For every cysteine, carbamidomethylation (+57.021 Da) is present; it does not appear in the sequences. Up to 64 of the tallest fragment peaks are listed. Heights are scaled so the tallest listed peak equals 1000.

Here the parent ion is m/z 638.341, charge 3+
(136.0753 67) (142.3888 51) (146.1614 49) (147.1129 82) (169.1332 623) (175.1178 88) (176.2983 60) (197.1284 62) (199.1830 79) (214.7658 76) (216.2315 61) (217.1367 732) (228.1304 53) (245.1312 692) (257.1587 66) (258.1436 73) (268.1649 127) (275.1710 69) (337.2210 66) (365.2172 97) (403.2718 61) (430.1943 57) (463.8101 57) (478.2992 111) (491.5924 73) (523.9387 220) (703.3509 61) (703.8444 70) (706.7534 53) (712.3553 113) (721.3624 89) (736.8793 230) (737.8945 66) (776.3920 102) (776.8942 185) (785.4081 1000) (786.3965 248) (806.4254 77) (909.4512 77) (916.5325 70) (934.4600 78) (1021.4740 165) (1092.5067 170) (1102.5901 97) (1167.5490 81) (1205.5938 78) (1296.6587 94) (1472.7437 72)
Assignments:
mz,ion
147.1129,y(1)
169.1332,internal-VP-28
197.1284,internal-VP
217.1367,a(2)
245.1312,b(2)
257.1587,y(2)-18
258.1436,y(2)-17
268.1649,internal-PGL
275.1710,y(2)
365.2172,internal-PPGL
403.2718,y(3)
478.2992,internal-PPGLL
523.9387,y(15)(3+)
736.8793,y(14)(2+)
776.3920,y(6)
776.8942,y(15)-17(2+)
785.4081,y(15)(2+)
934.4600,y(8)
1021.4740,y(9)
1092.5067,y(10)
1205.5938,y(11)
1472.7437,y(14)
Top hit: LMVPPGLLASGTDEEKQK (0.99)
Molecular formula: C83H141N21O28S
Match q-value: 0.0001
Protein match: Peptidase M24 domain-containing protein (ASPBRDRAFT_210969, A0A1L9U6A5)
Protein's organism: Aspergillus brasiliensis
Measured neutral mass: 1912.001 Da

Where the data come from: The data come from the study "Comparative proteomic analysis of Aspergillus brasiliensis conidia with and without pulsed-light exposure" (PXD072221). Sample source (organism): Aspergillus brasiliensis CBS 101740. Shotgun proteomics compared Aspergillus brasiliensis conidia exposed to a high-fluence pulsed-light treatment (xenon lamp) with untreated conidia, to assess molecular alterations such as oxidative damage. Four biological replicates per condition, label-free. Proteins briefly migrated in SDS-PAGE, excised as a single band, cysteines alkylated, trypsin digested; label-free LC-MS/MS on a Q Exactive HF. Conditions of this sample: strain: CBS 101740; material: conidia; treatment: untreated control; dose: 0 J/cm2. Protease: trypsin. The instrument was Q Exactive HF.